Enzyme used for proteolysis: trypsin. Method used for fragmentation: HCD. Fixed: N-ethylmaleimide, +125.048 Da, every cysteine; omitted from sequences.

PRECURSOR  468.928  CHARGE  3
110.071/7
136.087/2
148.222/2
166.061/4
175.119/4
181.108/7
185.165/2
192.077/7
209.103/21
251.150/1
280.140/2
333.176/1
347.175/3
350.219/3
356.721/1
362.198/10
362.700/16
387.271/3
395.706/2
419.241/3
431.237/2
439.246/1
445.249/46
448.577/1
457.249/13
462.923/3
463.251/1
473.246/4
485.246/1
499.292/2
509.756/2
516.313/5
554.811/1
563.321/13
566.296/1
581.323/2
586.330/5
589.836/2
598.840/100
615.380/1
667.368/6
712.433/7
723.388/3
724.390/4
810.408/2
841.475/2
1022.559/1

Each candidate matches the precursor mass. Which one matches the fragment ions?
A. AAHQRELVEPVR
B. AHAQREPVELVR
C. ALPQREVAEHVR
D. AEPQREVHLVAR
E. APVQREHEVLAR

Option: B; peptide: AHAQREPVELVR. Matched b and y ions stand at 10 for A, 16 for B, 3 for C, 3 for D and 2 for E.

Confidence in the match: secure, 99%
Peaks accounted for:
175.119: y1
387.271: y3
516.313: y4
615.380: y5
712.433: y6
356.721: y6^2
841.475: y7
499.292: y8^2
563.321: y9^2
598.840: y10^2
667.368: y11^2
445.249: y11^3
209.103: b2
280.140: b3
347.175: b6^2
509.756: b9^2
566.296: b10^2
554.811: y9-NH3^2
589.836: y10-H2O^2
181.108: a2
462.923: precursor-H2O^3
463.251: precursor-NH3^3
485.246: internal AQRE
110.071: immonium H